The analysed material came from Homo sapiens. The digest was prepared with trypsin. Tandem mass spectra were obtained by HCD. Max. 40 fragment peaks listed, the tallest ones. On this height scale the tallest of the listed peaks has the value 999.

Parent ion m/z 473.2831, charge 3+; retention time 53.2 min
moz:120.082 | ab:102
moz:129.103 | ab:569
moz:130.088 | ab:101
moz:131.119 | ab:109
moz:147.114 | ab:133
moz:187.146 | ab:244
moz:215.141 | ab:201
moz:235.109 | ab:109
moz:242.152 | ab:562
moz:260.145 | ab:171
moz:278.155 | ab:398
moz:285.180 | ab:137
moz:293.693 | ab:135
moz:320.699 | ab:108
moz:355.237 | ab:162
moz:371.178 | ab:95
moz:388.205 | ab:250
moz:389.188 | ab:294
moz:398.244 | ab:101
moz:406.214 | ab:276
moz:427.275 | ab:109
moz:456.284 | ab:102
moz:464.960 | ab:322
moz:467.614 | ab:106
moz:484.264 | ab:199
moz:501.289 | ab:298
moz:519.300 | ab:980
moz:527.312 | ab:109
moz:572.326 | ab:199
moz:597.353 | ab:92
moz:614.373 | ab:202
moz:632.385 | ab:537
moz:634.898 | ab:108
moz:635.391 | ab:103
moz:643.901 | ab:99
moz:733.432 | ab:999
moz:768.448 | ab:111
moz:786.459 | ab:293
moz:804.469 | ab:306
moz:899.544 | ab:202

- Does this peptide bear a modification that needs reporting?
  No, none.

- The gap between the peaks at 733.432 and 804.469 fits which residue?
  It works out to 71.037, which fits alanine (A) (residue mass 71.037).

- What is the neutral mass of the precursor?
  Taking the proton mass 1.00728 off the m/z and then multiplying by 3 gives 1416.827 Da.

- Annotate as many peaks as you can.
  147.114 y1 | 278.155 y2 | 406.214 y3 | 519.300 y4 | 632.385 y5 | 733.432 y6 | 804.469 y7 | 643.901 y11²⁺ | 260.145 b2 | 501.289 b4 | 614.373 b5 | 786.459 b7 | 899.544 b8 | 129.103 y1-H2O | 130.088 y1-NH3 | 388.205 y3-H2O | 389.188 y3-NH3 | 634.898 y11-H2O²⁺ | 635.391 y11-NH3²⁺ | 484.264 b4-NH3 | 597.353 b5-NH3 | 768.448 b7-H2O | 187.146 int TL-CO | 215.141 int TL | 242.152 int LQ | 355.237 int LQI | 456.284 int TLLQ

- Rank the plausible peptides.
  MKLQIATLLQMK
How sure: 99%
Close rivals: -

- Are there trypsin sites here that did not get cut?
  1, on the C-terminal side of K2.

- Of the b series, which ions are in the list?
  b2, b4, b5, b7 and b8.